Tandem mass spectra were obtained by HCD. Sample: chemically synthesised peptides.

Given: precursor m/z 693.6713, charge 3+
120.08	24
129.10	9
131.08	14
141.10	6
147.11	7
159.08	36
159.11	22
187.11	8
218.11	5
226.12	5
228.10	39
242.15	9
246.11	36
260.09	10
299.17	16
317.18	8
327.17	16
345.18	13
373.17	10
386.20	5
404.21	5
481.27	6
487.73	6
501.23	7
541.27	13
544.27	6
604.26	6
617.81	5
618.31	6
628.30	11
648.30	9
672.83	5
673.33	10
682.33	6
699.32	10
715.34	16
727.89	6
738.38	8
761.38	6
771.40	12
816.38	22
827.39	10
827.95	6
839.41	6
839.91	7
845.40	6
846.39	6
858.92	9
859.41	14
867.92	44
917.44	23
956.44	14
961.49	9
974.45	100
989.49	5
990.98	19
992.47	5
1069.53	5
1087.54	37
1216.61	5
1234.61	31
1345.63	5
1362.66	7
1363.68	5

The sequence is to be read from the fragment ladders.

The precursor at m/z 693.6713, charge 3+, has a neutral mass of 2077.992 Da.

y ions read from the C-terminal end; the starting point is water plus a proton (19.018):
y1 147.11: +128.09 = K
y3 404.21: +257.10 = a mass that would fit A + W, or C(+57.02) + P, or E + Q
y4 541.27: +137.06 = H
y5 628.30: +87.03 = S
y6 715.34: +87.04 = S
y7 816.38: +101.04 = T
y8 917.44: +101.06 = T
y9 974.45: +57.01 = G
y10 1087.54: +113.09 = L/I
y11 1234.61: +147.07 = F
y12 1362.66: +128.05 = Q
Subtracting the last y ion from MH+: 716.34 = a gap, left open

Reading from the N-terminal end, the b series starts at a proton (1.007):
b2 159.08: +158.07 = a mass that would fit A + S, or G + T
b3 246.11: +87.03 = S
b4 345.18: +99.07 = V
b ion 604.26: +259.08 = a mass that would fit C(+57.02) + V, or M + Q
b ion 845.40: +241.14 = a mass that would fit L/I + Q
b ion 992.47: +147.07 = F

Across the two ladders, b 604.26 to the complement of y 1362.66: 113.09 = L/I

Partial sequence: [158.07]SV[259.08]LQFLGTTSSH[257.10]K. Leu and Ile weigh the same, so both are written L.

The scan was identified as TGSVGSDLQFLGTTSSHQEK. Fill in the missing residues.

- TG: calculated 158.069, observed 158.07
- GSD: calculated 259.080, observed 259.08
- QE: calculated 257.101, observed 257.10
The whole peptide comes to 2077.992 Da, against 2077.992 measured.

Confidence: very strong, 99%
Explained peaks: immonium F (120.08) | y1-H2O (129.10) | a2 (131.08) | y1 (147.11) | b2 (159.08) | internal SV-CO (159.11) | internal SV (187.11) | a3 (218.11) | b3-H2O (228.10) | internal LQ (242.15) | b3 (246.11) | internal GSD (260.09) | a4 (317.18) | b4-H2O (327.17) | b4 (345.18) | internal GSDL (373.17) | y3-H2O (386.20) | y3 (404.21) | y9++ (487.73) | y4 (541.27) | y10++ (544.27) | b7 (604.26) | y11++ (617.81) | y11++ iso1 (618.31) | y5 (628.30) | y12-H2O++ (672.83) | y12-NH3++ (673.33) | y6 (715.34) | y13++ (738.38) | y7 (816.38) | b9-H2O (827.39) | y15++ (839.41) | y15++ iso1 (839.91) | b9 (845.40) | y16-H2O++ (858.92) | y16-H2O++ iso1 (859.41) | y16++ (867.92) | y8 (917.44) | y9-H2O (956.44) | y9 (974.45) | y19++ (989.49) | b10 (992.47) | y10-H2O (1069.53) | y10 (1087.54) | y11 (1234.61) | y12-NH3 (1345.63) | y12 (1362.66)